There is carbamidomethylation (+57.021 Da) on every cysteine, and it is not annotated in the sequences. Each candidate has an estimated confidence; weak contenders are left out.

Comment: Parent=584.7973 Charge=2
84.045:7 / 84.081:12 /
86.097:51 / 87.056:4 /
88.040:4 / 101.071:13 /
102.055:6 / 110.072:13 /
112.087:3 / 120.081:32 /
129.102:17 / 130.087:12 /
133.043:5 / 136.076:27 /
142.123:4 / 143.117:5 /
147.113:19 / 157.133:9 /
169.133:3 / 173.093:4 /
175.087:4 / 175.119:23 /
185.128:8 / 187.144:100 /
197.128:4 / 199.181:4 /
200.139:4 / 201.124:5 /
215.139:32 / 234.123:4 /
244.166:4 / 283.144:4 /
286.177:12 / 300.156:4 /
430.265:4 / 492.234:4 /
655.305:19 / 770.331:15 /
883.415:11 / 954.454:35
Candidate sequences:
1. TIALDYTTDR (prob. 99%)
Modifications: none
Elemental formula: C50H81N13O19
Mass error: +2.5 ppm
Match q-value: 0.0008
Taxon: Caenorhabditis elegans
Neutral mass: 1167.580 Da
Specificity: one end was not made by the enzyme
Residues the ladder does not order: T1-I2, Y6-D9
What each peak is: 86.10 -> immonium L/I | 88.04 -> immonium D | 112.09 -> immonium R-17 | 136.08 -> immonium Y | 157.13 -> internal-IA-28 | 175.12 -> y1 | 185.13 -> internal-IA | 187.14 -> a2 | 197.13 -> b2-18 | 215.14 -> b2 | 286.18 -> b3 | 300.16 -> internal-ALD | 655.31 -> y5 | 770.33 -> y6 | 883.42 -> y7 | 954.45 -> y8

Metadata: The study covers Caenorhabditis elegans and Homo sapiens. Proteolysis was carried out with trypsin. Measured on Q Exactive HF (HCD).